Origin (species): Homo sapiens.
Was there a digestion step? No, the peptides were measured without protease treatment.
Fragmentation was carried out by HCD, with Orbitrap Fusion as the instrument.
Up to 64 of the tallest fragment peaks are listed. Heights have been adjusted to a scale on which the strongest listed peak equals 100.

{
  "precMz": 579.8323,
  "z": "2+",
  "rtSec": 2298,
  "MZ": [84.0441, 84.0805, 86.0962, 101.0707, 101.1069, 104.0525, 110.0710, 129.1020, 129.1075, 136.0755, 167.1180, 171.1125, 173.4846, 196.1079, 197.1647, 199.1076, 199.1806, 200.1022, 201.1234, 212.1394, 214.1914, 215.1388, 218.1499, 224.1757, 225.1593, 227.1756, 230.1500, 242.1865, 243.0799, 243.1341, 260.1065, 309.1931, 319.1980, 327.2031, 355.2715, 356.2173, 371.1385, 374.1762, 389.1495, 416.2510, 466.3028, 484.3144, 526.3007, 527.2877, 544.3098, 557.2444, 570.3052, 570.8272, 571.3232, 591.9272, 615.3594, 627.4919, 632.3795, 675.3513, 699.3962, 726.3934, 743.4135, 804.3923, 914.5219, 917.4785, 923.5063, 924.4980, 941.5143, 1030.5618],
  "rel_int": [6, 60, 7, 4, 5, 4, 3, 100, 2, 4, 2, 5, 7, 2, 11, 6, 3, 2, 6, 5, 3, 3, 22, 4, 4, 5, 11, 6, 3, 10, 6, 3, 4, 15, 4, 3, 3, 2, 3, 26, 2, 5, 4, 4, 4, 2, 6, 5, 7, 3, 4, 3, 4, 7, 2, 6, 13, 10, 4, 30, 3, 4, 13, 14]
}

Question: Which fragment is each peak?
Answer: E-H2O immonium (84.0441), K-NH3 immonium (84.0805), L/I immonium (86.0962), Q immonium (101.0707), a1 (101.1069), M immonium (104.0525), internal PT-CO (171.1125), internal PT (199.1076), internal LL-CO (199.1806), y2-NH3 (201.1234), internal TK-H2O (212.1394), a2 (214.1914), internal LE-CO (215.1388), y2 (218.1499), b2-H2O (224.1757), b2-NH3 (225.1593), internal LL (227.1756), internal TK (230.1500), b2 (242.1865), internal LE (243.1341), internal MQ (260.1065), internal PTK-H2O (309.1931), y3 (319.1980), internal PTK (327.2031), b3 (355.2715), internal LLE (356.2173), internal EMQ-H2O (371.1385), internal LEM (374.1762), internal EMQ (389.1495), y4 (416.2510), b4-H2O (466.3028), b4 (484.3144), y5-H2O (526.3007), y5-NH3 (527.2877), y5 (544.3098), precursor-H2O++ (570.8272), precursor-NH3++ (571.3232), b5 (615.3594), y6 (675.3513), b6-NH3 (726.3934), b6 (743.4135), y7 (804.3923), y8 (917.4785), b8-H2O (923.5063), b8 (941.5143), y9 (1030.5618)

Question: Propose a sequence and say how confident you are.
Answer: KLLEMQPTKA - 99%